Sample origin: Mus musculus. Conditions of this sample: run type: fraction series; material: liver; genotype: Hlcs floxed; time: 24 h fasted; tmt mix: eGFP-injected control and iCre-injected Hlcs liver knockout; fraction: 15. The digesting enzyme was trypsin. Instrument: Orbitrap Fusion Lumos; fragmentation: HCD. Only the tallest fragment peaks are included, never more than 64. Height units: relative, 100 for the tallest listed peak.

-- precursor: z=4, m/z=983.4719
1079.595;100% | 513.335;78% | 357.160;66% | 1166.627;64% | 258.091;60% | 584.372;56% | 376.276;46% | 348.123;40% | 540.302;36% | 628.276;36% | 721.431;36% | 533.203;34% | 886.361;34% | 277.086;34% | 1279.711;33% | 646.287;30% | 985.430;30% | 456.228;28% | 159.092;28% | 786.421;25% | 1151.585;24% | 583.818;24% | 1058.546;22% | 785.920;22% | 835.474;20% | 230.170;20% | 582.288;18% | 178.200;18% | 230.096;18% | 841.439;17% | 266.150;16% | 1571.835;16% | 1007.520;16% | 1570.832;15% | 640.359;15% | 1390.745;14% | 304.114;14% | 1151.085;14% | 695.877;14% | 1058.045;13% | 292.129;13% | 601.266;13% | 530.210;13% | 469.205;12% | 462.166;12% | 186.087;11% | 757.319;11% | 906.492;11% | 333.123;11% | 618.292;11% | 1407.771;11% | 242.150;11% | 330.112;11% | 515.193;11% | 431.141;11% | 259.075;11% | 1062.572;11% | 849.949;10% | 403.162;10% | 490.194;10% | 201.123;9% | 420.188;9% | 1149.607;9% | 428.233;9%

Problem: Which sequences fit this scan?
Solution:
  GQM[Oxidation]EAIPC[Carbamidomethyl]VVGDEEVWTSDIQYQLSPFNHAHK[TMT6plex], 99%

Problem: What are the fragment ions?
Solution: 1079.595 -> y7 | 513.335 -> y2 | 357.160 -> internal PC[Carbamidomethyl]V | 1166.627 -> y8 | 258.091 -> internal PC[Carbamidomethyl] | 584.372 -> y3 | 376.276 -> y1 | 348.123 -> internal M[Oxidation]EA | 540.302 -> y7++ | 628.276 -> b6-H2O | 721.431 -> y4 | 533.203 -> b5 | 277.086 -> internal M[Oxidation]E | 1279.711 -> y9 | 646.287 -> b6 | 456.228 -> internal PC[Carbamidomethyl]VV | 159.092 -> W immonium | 786.421 -> y11++ iso1 | 1151.585 -> y17++ iso1 | 583.818 -> y8++ | 1058.546 -> y16++ iso1 | 785.920 -> y11++ | 835.474 -> y5 | 230.170 -> intact tag | 582.288 -> b6-CH4SO | 230.096 -> internal PC[Carbamidomethyl]-CO | 841.439 -> y12-NH3++ | 1571.835 -> y11 iso1 | 1007.520 -> y15++ | 1570.832 -> y11 | 640.359 -> y9++ | 1390.745 -> y10-NH3 | 304.114 -> internal TSD | 1151.085 -> y17++ | 695.877 -> y10-NH3++ | 1058.045 -> y16++ | 292.129 -> internal QY | 469.205 -> b5-CH4SO | 462.166 -> b4 | 186.087 -> b2 | 906.492 -> y13++ | 333.123 -> b3 | 618.292 -> a6 | 1407.771 -> y10 | 242.150 -> internal IQ | 330.112 -> internal M[Oxidation]EA-H2O | 515.193 -> b5-H2O | 431.141 -> internal GDEE | 259.075 -> internal M[Oxidation]E-H2O | 1062.572 -> y7-NH3 | 849.949 -> y12++ | 490.194 -> internal WTSD | 201.123 -> internal LS | 420.188 -> internal QYQ | 1149.607 -> y8-NH3

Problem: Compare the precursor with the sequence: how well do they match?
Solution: Calc. m/z 983.4712, error +0.7 ppm.